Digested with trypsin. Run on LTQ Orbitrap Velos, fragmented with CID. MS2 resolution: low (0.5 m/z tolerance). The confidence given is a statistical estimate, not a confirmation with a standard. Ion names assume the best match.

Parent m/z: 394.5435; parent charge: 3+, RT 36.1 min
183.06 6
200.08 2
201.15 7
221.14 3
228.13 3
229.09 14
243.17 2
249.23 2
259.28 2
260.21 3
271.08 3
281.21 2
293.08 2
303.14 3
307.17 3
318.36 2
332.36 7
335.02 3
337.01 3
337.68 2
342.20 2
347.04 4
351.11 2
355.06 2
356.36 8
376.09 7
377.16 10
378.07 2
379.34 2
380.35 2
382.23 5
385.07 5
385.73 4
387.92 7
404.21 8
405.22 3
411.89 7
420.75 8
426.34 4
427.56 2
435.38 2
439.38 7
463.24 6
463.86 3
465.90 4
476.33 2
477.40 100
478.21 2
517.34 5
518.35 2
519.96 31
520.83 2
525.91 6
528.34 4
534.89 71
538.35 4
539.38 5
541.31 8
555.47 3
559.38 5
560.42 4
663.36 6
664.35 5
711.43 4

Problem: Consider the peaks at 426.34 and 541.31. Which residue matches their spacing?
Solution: The gap is 114.97, which matches aspartate (D), residue mass 115.03.

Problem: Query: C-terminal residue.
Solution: The residue is lysine (K).

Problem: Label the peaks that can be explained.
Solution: a2 at 201.15, b2 at 229.09, y8 2+ at 420.75, y4 at 426.34, y9 2+ at 477.40, b5 at 528.34, y10 2+ at 534.89, y5 at 541.31, y7 at 711.43

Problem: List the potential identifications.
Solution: LDIEGIDAAHK
Certainty: 99%

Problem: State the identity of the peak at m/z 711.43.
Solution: The m/z 711.43 peak is y7, meaning the last 7 residues (GIDAAHK), charge 1+.